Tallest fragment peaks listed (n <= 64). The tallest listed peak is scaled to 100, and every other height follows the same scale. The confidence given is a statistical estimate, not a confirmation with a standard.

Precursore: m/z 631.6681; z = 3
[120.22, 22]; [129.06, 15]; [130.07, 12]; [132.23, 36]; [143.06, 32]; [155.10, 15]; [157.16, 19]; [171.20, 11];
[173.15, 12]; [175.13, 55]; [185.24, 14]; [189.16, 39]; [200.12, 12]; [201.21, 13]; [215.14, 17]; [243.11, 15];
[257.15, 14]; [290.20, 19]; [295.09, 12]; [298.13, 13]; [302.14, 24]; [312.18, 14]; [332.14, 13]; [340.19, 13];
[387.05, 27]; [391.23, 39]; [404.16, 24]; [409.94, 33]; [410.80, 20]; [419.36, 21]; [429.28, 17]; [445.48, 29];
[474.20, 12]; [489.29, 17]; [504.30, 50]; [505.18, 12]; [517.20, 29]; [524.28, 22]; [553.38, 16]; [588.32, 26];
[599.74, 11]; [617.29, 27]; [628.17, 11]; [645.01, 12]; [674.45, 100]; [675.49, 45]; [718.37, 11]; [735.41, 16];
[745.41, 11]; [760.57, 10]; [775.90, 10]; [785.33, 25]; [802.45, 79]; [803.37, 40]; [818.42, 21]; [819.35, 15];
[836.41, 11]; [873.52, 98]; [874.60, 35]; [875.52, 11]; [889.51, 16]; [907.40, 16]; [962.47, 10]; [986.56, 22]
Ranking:
- AGM[Oxidation]GAIAFTALAQGLLTDR (confidence 99%)
Mods: oxidation on M3; Elemental formula: C82H137N23O26S; Theoretical neutral mass: 1891.9826 Da; Mass error: -0.1 ppm; Order not shown by the fragments: A1-G2, M3-A5
Peaks accounted for:
ion	m/z
immonium F	120.22
b2	129.06
y1-H2O	157.16
y1	175.13
y2	290.20
y3	391.23
b5	404.16
b9-H2O^2	409.94
a6	489.29
y4	504.30
y4 isotope	505.18
b6	517.20
b7	588.32
y5	617.29
y6	674.45
y6 isotope	675.49
b8	735.41
y14^2	745.41
y7	802.45
y7 isotope	803.37
b9-H2O	818.42
b9	836.41
y8	873.52
y8 isotope	874.60
b10	907.40
y9	986.56

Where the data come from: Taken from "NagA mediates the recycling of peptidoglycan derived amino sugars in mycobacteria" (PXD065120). Material from Mycolicibacterium smegmatis was analysed. Conditions of this sample: material: whole cells; medium: Middlebrook 7H9; time: mid-exponential phase (OD600 0.8); genotype: wild type. Protease: trypsin. Mass spectrometer: Orbitrap Fusion. Fragments were measured at unit resolution, so match them within 0.5 m/z.